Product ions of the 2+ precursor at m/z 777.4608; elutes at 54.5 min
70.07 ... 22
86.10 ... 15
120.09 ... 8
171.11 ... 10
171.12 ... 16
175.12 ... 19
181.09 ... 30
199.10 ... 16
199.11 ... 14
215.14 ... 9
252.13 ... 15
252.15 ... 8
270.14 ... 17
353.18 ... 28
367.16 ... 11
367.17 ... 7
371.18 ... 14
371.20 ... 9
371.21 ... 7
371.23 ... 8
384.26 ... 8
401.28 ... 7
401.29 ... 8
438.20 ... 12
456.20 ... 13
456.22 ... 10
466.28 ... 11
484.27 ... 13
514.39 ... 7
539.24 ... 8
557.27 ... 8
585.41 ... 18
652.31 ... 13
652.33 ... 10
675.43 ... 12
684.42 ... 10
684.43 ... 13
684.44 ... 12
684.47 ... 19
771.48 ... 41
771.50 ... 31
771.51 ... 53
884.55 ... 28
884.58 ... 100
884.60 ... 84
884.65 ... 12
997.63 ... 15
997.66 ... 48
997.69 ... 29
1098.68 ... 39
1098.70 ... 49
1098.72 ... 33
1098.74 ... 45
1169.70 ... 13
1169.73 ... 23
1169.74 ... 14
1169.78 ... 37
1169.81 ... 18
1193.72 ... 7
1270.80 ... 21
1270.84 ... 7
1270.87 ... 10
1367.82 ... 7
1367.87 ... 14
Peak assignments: 175.12 y1 +R, 401.29 y3 +LL, 585.41 y5 +AL, 684.47 y6 +V, 771.51 y7 +S, 884.60 y8 +L, 997.69 y9 +I, 1098.72 y10 +T, 1169.78 y11 +A, 1270.80 y12 +T, 1367.87 y13 +P, 684.44 y13++, 456.20 b5, 557.27 b6 +T, 384.26 y3-NH3, 675.43 y13-H2O++, 367.16 b4-H2O, 438.20 b5-H2O, 539.24 b6-H2O, 652.33 b7-H2O, 70.07 imm(P), 86.10 imm(L/I)
Interpretation: ADPTATILSVALLLR
Certainty: confident
Other candidates: nothing close
Modified residues: none
Formula: C70H124N18O21
Calculated monoisotopic mass: 1552.9188 Da
Backbone bonds with an ion: 11 of 14
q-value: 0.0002
Species: Streptomyces globisporus

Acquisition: Species sampled: Streptomyces globisporus. Recorded for this sample: material: mycelium; setting: rhizosphere isolate of wild medicinal plants; medium: ISP-4 broth; time: 3 days growth; extract: intracellular proteins, tryptic digest. The proteins were cleaved with trypsin. What were the spectra measured on? TripleTOF 5600.